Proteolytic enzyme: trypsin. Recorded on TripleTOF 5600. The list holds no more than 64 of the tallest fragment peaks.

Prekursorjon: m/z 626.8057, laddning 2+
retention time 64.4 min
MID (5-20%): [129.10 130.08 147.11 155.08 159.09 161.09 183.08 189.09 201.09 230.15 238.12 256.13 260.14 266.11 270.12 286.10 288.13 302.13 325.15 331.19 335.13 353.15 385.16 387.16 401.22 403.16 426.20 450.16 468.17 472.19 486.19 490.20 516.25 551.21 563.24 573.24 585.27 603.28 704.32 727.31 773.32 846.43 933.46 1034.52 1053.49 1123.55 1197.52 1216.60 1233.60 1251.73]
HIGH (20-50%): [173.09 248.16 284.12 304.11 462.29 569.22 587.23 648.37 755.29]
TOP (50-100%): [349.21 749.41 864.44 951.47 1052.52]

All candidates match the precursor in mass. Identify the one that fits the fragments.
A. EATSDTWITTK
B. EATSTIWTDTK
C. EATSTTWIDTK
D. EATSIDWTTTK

Option: A; peptide: EATSDTWITTK.

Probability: 0.99
Fragment ions:
  129.10 y1-H2O
  130.08 y1-NH3
  147.11 y1
  159.09 imm(W)
  161.09 internal-TS-CO
  173.09 a2
  183.08 b2-H2O
  189.09 internal-TS
  201.09 b2
  230.15 y2-H2O
  248.16 y2
  260.14 internal-TW-CO
  270.12 internal-TW-H2O
  284.12 b3-H2O
  286.10 internal-TSD-H2O
  288.13 internal-TW
  302.13 b3
  304.11 internal-TSD
  349.21 y3
  401.22 internal-TWI
  403.16 internal-DTW
  462.29 y4
  486.19 b5-H2O
  516.25 internal-DTWI
  587.23 b6-H2O
  648.37 y5
  749.41 y6
  773.32 b7-H2O
  846.43 y7-H2O
  864.44 y7
  933.46 y8-H2O
  951.47 y8
  1034.52 y9-H2O
  1052.52 y9
  1123.55 y10